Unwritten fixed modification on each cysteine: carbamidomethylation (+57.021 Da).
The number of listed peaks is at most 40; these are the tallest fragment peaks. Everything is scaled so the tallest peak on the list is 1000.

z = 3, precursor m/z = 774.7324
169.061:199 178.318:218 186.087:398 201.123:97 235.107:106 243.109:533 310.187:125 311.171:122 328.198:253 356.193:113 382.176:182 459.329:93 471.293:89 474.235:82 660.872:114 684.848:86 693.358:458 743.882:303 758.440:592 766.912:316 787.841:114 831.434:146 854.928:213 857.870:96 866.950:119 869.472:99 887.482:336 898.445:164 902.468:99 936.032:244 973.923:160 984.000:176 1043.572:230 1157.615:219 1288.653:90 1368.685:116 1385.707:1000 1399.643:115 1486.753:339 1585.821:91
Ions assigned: 459.329 y(4), 758.440 y(7) +PSD, 887.482 y(8) +E, 1043.572 y(10) +GV, 1157.615 y(11) +N, 1288.653 y(12) +M, 1385.707 y(13) +P, 693.358 y(13)++, 1486.753 y(14) +T, 743.882 y(14)++, 1585.821 y(15) +V, 866.950 y(16)++ +F, 902.468 y(17)++ +A, 984.000 y(18)++ +Y, 186.087 b(2) +GQ, 243.109 b(3) +G, 356.193 b(4) +I, 869.472 y(8)-H2O, 1368.685 y(13)-NH3, 684.848 y(13)-NH3++, 169.061 b(2)-NH3, 328.198 a(4), 201.123 VT internal, 235.107 YA internal, 382.176 YAF internal
Proposed peptide: GQGIYAFVTPMNGVEPSDALKK
Confidence in the match: high, 99%
Next best: none in contention
PTMs: none
Molecular formula: C104H164N26O32S
Calculated monoisotopic mass: 2321.1726 Da
Precursor mass error: +1.2 ppm
Share of listed intensity explained: 73%
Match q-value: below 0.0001

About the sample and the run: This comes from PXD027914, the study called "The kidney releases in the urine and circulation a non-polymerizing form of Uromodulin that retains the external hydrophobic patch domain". Sample details: organism: Homo sapiens; method: Orbitrap Fusion Lumos, trypsin digest, EThcD. The peptides come from proteins digested with trypsin. Fragmentation used: HCD.